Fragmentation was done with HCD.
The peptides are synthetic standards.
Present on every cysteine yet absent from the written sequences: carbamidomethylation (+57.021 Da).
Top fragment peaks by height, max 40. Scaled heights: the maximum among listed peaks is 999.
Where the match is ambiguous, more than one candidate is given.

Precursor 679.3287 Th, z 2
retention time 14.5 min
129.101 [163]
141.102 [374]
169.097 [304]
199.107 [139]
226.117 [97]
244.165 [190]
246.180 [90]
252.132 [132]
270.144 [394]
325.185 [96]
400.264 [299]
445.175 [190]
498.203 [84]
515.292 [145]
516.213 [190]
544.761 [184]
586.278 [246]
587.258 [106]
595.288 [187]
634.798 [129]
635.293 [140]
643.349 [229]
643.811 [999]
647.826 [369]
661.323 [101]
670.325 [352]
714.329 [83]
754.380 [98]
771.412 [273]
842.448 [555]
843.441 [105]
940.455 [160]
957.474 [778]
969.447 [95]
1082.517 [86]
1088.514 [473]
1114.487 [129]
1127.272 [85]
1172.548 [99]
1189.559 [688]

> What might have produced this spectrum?
APTMDAQQDRPK (0.99)

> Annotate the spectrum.
129.10 y1-H2O
141.10 a2
169.10 b2
199.11 int(PT)
244.17 y2
252.13 b3-H2O
270.14 b3
400.26 y3
445.18 int(PTMD)
498.20 b5-H2O
515.29 y4
516.21 b5
544.76 y9^2+
586.28 y10-H2O^2+
595.29 y10^2+
634.80 y11-H2O^2+
635.29 y11-NH3^2+
643.35 y5
643.81 y11^2+
670.33 parent-H2O^2+
754.38 y6-NH3
771.41 y6
842.45 y7
940.46 y8-NH3
957.47 y8
1088.51 y9
1114.49 b10
1172.55 y10-NH3
1189.56 y10

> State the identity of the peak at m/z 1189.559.
That peak, m/z 1189.559, is y10: the last 10 residues (TMDAQQDRPK), charge 1+.

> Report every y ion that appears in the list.
y2, y3, y4, y5, y6, y7, y8, y9, y10 and y11.